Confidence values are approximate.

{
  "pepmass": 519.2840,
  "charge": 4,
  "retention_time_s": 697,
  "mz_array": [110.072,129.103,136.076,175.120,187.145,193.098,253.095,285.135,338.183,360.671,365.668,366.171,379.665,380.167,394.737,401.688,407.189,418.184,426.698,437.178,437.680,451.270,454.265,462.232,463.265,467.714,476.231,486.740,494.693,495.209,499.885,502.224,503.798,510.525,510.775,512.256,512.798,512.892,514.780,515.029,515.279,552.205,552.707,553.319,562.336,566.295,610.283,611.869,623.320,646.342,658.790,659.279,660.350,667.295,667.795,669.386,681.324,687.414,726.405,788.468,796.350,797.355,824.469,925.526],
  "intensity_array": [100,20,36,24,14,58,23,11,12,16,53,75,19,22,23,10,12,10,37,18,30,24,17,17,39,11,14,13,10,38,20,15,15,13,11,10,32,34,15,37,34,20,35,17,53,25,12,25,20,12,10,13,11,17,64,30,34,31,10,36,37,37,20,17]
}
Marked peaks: 175.120 y1; 687.414 y6; 788.468 y7; 394.737 y7 2+; 925.526 y8; 463.265 y8 2+; 512.798 y9 2+; 562.336 y10 2+; 611.869 y11 2+; 669.386 y12 2+; 726.405 y13 2+; 253.095 b2; 623.320 b5; 426.698 b7 2+; 476.231 b8 2+; 454.265 y8-H2O 2+; 503.798 y9-H2O 2+; 360.671 b6-NH3 2+; 418.184 b7-NH3 2+; 467.714 b8-NH3 2+; 566.295 b10-H2O 2+; 338.183 a3; 514.780 precursor-H2O 4+; 515.029 precursor-NH3 4+; 110.072 immonium H; 515.279 precursor-NH3 4+ 13C
Best match: HDLEKNDVVVHTGEKVVR 99%
Molecular formula: C89H148N28O29
Calculated monoisotopic mass: 2073.0967 Da
Mass error: +4.9 ppm
Matched intensity: 43%
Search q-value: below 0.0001
Taxon: Nitratidesulfovibrio vulgaris
Precursor neutral mass: 2073.107 Da

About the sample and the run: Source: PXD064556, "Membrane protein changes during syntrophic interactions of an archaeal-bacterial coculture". Species in the dataset: Nitratidesulfovibrio vulgaris str. Hildenborough and Methanococcus maripaludis S2. Experimental condition: material: whole cells; medium: CCMA medium, anaerobic, 37 °C; time: stationary phase. Enzyme: trypsin. Instrument and fragmentation method: Orbitrap Exploris 480, HCD.